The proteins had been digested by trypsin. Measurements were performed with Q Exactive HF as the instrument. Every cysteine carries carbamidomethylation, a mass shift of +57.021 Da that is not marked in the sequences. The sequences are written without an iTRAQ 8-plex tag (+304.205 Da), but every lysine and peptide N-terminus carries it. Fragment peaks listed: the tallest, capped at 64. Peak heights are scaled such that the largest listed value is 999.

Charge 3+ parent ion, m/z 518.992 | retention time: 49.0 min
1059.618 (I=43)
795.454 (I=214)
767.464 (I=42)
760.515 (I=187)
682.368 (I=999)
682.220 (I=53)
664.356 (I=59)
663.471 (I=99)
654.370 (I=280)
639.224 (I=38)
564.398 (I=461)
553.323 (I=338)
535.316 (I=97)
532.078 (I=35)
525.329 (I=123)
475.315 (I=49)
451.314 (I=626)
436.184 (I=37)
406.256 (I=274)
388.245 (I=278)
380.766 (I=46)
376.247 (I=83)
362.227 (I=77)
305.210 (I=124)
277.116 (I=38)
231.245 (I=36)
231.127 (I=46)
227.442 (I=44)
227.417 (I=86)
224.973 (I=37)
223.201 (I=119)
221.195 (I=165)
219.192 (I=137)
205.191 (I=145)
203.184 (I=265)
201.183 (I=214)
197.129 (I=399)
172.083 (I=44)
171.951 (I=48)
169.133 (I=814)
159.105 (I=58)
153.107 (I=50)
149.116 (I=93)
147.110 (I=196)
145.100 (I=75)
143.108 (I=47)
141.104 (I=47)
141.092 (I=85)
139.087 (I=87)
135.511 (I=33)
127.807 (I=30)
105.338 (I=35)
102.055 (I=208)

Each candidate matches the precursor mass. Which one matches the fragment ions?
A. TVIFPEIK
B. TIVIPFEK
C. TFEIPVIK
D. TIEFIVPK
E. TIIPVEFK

C - TFEIPVIK.

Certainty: near certain
Annotation:
451.314  y1+
564.398  y2+
663.471  y3+
760.515  y4+
380.766  y4++
406.256  b1+
553.323  b2+
682.368  b3+
795.454  b4+
535.316  b2-H2O+
664.356  b3-H2O+
525.329  a2+
654.370  a3+
169.133  int PV-CO
197.129  int PV
277.116  int FE
102.055  imm. E
305.210  whole tag